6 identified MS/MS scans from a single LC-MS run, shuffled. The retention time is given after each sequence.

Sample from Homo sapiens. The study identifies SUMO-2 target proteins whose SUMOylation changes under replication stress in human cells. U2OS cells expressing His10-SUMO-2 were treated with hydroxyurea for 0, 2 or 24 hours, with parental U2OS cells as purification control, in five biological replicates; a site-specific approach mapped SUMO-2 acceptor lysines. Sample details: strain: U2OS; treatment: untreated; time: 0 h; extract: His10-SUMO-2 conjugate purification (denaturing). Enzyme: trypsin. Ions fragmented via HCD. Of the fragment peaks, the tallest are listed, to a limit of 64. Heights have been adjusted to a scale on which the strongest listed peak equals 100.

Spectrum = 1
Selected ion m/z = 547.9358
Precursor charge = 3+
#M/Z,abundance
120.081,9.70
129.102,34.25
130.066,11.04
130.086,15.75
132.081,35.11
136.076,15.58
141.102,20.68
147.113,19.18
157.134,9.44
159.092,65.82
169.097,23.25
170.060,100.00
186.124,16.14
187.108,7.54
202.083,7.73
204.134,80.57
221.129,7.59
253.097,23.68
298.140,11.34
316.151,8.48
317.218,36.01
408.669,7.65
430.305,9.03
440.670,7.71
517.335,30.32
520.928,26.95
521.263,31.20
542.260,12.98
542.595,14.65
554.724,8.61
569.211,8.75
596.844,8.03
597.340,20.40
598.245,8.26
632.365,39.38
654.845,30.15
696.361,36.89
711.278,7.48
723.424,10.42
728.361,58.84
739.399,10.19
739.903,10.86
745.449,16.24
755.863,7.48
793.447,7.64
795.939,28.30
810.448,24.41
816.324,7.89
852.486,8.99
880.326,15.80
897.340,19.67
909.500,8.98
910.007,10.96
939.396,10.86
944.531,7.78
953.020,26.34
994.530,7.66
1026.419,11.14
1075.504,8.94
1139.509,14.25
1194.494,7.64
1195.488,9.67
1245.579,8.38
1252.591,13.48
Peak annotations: 147.113: y1 +K; 204.134: y2 +G; 317.218: y3 +I; 430.305: y4 +L; 517.335: y5 +S; 632.365: y6 +D; 745.449: y7 +I; 597.340: y10^2+ +RYE; 654.845: y11^2+ +D; 728.361: y12^2+ +M(+15.99); 129.102: y1-18; 130.086: y1-17; 186.124: y2-18; 187.108: y2-17; 696.361: y12-64^2+; 880.326: b6-17; 440.670: b6-17^2+; 554.724: b8-17^2+; 1194.494: b9-18; 1195.488: b9-17; 598.245: b9-17^2+; 542.260: prec-17^3+; 298.140: internal IDS-18; 316.151: internal IDS; 136.076: Imm-Y; 159.092: Imm-W; 542.595: prec-17^3+ isotope
Possible sequences:
1. WM(+15.99)DRYEIDSLIGK (0.99)
RT: 61.8 min

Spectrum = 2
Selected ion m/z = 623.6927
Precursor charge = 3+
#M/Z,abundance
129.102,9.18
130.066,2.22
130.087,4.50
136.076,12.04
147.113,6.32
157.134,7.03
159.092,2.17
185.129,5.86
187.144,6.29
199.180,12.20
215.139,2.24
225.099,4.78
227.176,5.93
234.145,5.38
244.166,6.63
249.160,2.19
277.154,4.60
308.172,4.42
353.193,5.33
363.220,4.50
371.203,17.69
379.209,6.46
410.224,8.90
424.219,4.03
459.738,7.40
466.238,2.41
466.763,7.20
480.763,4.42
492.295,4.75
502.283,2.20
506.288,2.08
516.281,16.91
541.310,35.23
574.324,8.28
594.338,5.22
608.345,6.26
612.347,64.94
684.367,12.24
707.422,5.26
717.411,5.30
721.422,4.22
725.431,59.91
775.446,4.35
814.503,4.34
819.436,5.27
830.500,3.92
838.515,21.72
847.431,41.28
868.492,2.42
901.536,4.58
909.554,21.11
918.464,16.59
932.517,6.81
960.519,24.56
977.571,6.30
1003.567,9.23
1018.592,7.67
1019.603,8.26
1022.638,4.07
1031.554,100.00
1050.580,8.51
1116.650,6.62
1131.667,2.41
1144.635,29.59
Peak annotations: 147.113: y1 +K; 234.145: y2 +S; 371.203: y3 +H; 541.310: y5 +GI; 612.347: y6 +A; 725.431: y7 +L; 363.220: y7^2+; 838.515: y8 +I; 909.554: y9 +A; 1022.638: y10 +L; 684.367: b6; 847.431: b7 +Y; 424.219: b7^2+; 960.519: b8 +L; 480.763: b8^2+; 1031.554: b9 +A; 516.281: b9^2+; 1144.635: b10 +I; 129.102: y1-18; 130.087: y1-17; 353.193: y3-18; 594.338: y6-18; 819.436: a7; 932.517: a8; 1116.650: a10; 157.134: internal LA-28; 185.129: internal LA; 199.180: internal IL-28; 225.099: internal HS; 227.176: internal IL; 249.160: internal YL-28; 277.154: internal YL; 308.172: internal GIH; 379.209: internal AGIH; 136.076: Imm-Y
Possible sequences:
1. LGEREVYLAILAGIHSK (0.99)
RT: 74.6 min

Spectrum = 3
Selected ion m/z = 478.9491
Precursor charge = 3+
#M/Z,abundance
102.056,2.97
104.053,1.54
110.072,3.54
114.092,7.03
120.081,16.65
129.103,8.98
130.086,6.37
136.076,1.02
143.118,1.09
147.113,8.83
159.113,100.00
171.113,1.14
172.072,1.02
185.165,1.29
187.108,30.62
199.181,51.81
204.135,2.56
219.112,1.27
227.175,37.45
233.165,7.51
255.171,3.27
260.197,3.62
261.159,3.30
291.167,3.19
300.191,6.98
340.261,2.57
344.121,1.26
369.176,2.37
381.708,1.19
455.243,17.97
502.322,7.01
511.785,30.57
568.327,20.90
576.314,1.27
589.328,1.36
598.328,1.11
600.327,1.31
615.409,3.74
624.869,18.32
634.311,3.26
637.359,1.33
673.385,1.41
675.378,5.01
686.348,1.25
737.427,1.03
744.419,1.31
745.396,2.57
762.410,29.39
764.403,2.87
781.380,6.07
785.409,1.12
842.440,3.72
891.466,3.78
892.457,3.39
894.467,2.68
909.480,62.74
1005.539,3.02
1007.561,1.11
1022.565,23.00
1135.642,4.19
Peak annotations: 147.113: y1 +K; 204.135: y2 +G; 291.167: y3 +S; 576.314: y5 +RE; 675.378: y6 +V; 762.410: y7 +S; 381.708: y7^2+; 909.480: y8 +F; 455.243: y8^2+; 1022.565: y9 +I; 511.785: y9^2+; 1135.642: y10 +L; 568.327: y10^2+; 624.869: y11^2+ +I; 187.108: b2 +SV; 300.191: b3 +I; 129.103: y1-18; 130.086: y1-17; 891.466: y8-18; 892.457: y8-17; 1005.539: y9-17; 159.113: a2; 199.181: internal IL-28; 227.175: internal IL; 233.165: internal IF-28; 261.159: internal IF; 340.261: internal ILI; 102.056: Imm-E; 120.081: Imm-F
Possible sequences:
1. SVILIFSVRESGK (0.99)
RT: 62.0 min

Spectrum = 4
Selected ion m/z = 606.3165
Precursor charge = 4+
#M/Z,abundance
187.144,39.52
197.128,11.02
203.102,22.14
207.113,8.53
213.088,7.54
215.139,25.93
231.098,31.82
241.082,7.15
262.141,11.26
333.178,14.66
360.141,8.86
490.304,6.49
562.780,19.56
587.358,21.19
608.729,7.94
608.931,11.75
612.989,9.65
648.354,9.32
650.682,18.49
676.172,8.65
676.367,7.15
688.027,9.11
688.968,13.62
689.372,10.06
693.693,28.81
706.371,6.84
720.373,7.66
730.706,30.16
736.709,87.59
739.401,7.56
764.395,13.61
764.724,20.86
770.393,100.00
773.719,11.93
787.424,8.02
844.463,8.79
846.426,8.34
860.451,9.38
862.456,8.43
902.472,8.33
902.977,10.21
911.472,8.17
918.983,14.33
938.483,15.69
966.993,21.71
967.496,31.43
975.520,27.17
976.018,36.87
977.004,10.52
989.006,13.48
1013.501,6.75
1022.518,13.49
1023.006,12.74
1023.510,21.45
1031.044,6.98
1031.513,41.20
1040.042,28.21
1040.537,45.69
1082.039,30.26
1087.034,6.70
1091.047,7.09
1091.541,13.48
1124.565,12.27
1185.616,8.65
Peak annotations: 262.141: y2 +DK; 333.178: y3 +A; 860.451: y7; 1023.510: y8 +Y; 1124.565: y9 +T; 562.780: y9^2+; 918.983: y15^2+; 612.989: y15^3+; 975.520: y16^2+ +L; 650.682: y16^3+; 1040.042: y17^2+ +E; 693.693: y17^3+; 736.709: y18^3+ +E; 770.393: y19^3+ +T; 215.139: b2 +IT; 846.426: b14^2+; 1031.044: y17-18^2+; 197.128: b2-18; 187.144: a2; 203.102: internal TE-28; 213.088: internal TE-18; 231.098: internal TE; 360.141: internal TEE; 976.018: y16^2+ isotope; 1040.537: y17^2+ isotope
Possible sequences:
1. ITEELNLRSLETYERLEADK (0.99)
RT: 66.3 min

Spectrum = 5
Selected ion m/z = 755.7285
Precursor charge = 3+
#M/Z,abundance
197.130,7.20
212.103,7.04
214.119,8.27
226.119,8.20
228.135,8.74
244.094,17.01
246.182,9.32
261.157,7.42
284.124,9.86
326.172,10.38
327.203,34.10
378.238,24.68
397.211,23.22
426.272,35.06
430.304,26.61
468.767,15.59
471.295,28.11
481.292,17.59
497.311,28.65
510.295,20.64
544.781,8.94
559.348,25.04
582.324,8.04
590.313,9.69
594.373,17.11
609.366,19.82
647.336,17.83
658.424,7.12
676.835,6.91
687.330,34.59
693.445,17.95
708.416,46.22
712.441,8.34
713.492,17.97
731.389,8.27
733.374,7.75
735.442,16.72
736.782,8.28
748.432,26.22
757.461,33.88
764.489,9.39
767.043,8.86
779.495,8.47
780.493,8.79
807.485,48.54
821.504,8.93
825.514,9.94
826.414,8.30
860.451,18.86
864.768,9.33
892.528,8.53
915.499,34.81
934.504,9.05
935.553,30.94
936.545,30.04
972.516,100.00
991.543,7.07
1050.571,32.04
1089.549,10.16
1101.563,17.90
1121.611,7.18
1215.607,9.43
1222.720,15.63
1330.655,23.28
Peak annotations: 246.182: y2 +VK; 430.304: y4 +AL; 559.348: y5 +E; 378.238: y7^2+ +PV; 915.499: y8 +C(+57.02); 972.516: y9 +G; 1101.563: y10 +E; 1215.607: y11 +N; 212.103: b2 +(+43.01)-AP; 481.292: b4 +LR; 708.416: b6 +VQ; 807.485: b7 +V; 935.553: b8 +Q; 1050.571: b9 +D; 647.336: b11^2+ +NE; 779.495: a7; 197.130: internal PV; 228.135: internal VQ; 244.094: internal QD; 326.172: internal PVE; 327.203: internal VQV; 397.211: internal PVEA; 510.295: internal PVEAL; 594.373: internal PLRVQ; 609.366: internal PVEALV; 693.445: internal PLRVQV
Possible sequences:
1. (+43.01)-APLRVQVQDNEGC(+57.02)PVEALVK (0.99)
RT: 68.3 min

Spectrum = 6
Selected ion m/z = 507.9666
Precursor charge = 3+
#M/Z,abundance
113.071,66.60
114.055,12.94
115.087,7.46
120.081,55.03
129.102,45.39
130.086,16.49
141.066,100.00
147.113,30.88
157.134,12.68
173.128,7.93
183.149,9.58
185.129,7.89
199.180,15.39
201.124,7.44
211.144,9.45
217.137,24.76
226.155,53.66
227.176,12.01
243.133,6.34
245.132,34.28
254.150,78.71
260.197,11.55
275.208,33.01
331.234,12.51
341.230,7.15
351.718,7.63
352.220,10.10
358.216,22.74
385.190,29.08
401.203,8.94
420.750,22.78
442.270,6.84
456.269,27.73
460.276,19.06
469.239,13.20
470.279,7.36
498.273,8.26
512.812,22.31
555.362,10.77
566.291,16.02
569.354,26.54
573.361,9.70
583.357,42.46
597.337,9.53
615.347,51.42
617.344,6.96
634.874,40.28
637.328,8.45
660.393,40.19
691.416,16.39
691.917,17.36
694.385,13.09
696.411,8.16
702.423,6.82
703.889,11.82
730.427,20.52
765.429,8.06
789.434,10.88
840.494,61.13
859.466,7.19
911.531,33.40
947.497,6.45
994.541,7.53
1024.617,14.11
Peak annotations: 147.113: y1 +K; 275.208: y2 +K; 615.347: y5 +PQD; 840.494: y7 +PK; 420.750: y7^2+; 911.531: y8 +A; 456.269: y8^2+; 1024.617: y9 +I; 512.812: y9^2+; 569.354: y10^2+ +L; 634.874: y11^2+ +M; 691.416: y12^2+ +L; 141.066: b1 +(+43.01)-P; 254.150: b2 +L; 385.190: b3 +M; 498.273: b4 +L; 129.102: y1-18; 130.086: y1-17; 597.337: y5-18; 113.071: a1; 226.155: a2; 470.279: a4; 199.180: internal LI-28; 217.137: internal LM-28; 227.176: internal LI; 245.132: internal LM; 358.216: internal LML; 469.239: internal KPQD; 566.291: internal PKPQD; 694.385: internal PKPQDK; 691.917: y12^2+ isotope
Possible sequences:
1. (+43.01)-PLMLIAPKPQDKK (0.99)
Likely also present: LARLEFESLEALK (3+), giving 185.129: b2; 260.197: y2; 331.234: y3; 341.230: b3; 460.276: y4; 573.361: y5; 583.357: b5; 660.393: y6; 730.427: b6; 789.434: y7; 859.466: b7
RT: 66.1 min